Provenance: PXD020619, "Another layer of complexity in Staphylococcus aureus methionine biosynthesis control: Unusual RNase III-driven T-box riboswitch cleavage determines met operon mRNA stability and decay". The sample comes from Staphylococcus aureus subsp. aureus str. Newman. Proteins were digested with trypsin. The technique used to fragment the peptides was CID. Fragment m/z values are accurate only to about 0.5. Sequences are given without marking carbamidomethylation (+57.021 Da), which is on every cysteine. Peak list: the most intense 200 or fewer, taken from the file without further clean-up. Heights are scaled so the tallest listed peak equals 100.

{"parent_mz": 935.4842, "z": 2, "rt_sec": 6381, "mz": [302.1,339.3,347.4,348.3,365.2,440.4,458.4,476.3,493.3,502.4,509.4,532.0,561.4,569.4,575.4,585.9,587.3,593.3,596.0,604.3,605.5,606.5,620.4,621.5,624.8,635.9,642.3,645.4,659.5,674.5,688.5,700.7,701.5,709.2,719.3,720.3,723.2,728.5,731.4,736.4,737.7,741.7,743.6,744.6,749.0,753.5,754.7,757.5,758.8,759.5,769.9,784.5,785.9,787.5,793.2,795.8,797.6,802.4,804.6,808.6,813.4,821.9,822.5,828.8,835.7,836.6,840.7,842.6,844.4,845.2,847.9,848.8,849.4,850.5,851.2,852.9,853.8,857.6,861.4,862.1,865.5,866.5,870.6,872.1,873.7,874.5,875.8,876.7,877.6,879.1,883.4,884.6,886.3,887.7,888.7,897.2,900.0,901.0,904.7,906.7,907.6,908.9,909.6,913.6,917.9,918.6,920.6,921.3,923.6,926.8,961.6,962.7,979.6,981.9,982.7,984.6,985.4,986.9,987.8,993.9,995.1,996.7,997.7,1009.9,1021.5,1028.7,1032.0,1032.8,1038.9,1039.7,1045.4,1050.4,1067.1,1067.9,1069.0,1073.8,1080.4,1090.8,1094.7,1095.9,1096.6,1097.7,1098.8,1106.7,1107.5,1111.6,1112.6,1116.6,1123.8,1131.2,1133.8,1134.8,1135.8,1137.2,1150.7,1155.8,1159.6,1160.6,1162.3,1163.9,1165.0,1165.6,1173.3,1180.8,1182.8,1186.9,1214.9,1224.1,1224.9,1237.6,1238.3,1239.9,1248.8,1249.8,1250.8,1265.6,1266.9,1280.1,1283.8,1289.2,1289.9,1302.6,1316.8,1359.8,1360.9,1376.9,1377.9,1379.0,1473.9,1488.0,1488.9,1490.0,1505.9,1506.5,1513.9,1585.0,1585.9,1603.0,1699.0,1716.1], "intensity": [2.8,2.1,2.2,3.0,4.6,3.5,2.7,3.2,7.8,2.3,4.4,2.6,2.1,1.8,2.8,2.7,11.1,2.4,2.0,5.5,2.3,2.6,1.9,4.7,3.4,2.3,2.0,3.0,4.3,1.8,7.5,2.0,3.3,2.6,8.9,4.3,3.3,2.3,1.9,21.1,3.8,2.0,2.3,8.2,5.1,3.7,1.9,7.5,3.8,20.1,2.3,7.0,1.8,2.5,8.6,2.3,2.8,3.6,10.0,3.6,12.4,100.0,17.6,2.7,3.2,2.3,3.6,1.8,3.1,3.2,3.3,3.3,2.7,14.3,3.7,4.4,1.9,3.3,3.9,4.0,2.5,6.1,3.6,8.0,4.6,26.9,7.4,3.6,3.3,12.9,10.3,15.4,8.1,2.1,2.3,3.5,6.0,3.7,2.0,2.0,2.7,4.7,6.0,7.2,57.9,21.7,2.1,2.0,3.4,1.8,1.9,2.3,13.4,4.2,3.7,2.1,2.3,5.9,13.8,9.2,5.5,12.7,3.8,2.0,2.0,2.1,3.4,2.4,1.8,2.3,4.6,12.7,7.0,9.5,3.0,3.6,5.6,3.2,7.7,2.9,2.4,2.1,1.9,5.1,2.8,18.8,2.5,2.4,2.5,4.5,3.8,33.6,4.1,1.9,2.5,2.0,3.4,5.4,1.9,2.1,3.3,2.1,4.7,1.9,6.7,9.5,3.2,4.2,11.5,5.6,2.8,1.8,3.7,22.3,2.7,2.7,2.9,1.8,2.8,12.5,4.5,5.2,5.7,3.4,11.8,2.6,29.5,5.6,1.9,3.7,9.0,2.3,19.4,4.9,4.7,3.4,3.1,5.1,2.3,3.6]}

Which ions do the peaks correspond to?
[(339.3, "y3"), (440.4, "y4"), (587.3, "y5"), (688.5, "y6"), (759.5, "y7"), (874.5, "y8"), (987.8, "y9"), (1134.8, "y10"), (1249.8, "y11"), (1377.9, "y12"), (1505.9, "y13"), (821.9, "y14(2+)"), (879.1, "y15(2+)"), (365.2, "b3"), (493.3, "b4"), (621.5, "b5"), (736.4, "b6"), (883.4, "b7"), (996.7, "b8"), (1111.6, "b9"), (1283.8, "b11"), (1359.8, "y12-18"), (1488.9, "y13-17"), (744.6, "y13-18(2+)"), (347.4, "b3-18"), (348.3, "b3-17"), (476.3, "b4-17"), (604.3, "b5-17"), (719.3, "b6-17"), (865.5, "b7-18"), (866.5, "b7-17"), (979.6, "b8-17"), (1094.7, "b9-17"), (1165.6, "b10-17"), (1699.0, "b15-17"), (605.5, "b5-17 M+1"), (720.3, "b6-17 M+1"), (997.7, "b8 M+1"), (1112.6, "b9 M+1"), (1135.8, "y10 M+1"), (1250.8, "y11 M+1"), (1379.0, "y12 M+1"), (1490.0, "y13-17 M+1")]

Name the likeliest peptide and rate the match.
  LNHQQDFIDATFTALK[+8.0142], confident

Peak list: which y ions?
y3, y4, y5, y6, y7, y8, y9, y10, y11, y12, y13, y14 and y15.

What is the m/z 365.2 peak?
At m/z 365.2: b3, corresponding to the first 3 residues (LNH), charge 1+.

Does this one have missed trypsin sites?
No.